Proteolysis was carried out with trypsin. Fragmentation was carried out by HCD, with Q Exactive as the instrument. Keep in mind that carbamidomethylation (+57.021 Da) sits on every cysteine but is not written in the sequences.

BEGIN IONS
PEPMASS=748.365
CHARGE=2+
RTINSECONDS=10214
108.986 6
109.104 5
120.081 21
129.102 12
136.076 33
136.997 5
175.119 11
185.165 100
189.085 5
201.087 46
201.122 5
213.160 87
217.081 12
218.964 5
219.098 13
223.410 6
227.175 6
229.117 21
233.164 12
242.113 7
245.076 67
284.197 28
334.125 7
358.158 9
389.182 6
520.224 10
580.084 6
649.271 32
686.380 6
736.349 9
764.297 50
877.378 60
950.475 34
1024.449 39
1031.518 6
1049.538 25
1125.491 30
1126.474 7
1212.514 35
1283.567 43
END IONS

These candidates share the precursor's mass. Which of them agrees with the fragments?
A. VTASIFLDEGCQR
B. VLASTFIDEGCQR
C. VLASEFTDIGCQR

Candidate B, VLASTFIDEGCQR.

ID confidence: confident, 99%
Peak labels:
| m/z | ion |
|---|---|
| 175.119 | y1 |
| 520.224 | y4 |
| 649.271 | y5 |
| 764.297 | y6 |
| 877.378 | y7 |
| 1024.449 | y8 |
| 1125.491 | y9 |
| 1283.567 | y11 |
| 213.160 | b2 |
| 284.197 | b3 |
| 185.165 | a2 |
| 189.085 | int(ST) |
| 201.122 | int(ID-28) |
| 217.081 | int(DE-28) |
| 229.117 | int(ID) |
| 245.076 | int(DE) |
| 358.158 | int(IDE) |
| 120.081 | imm. F |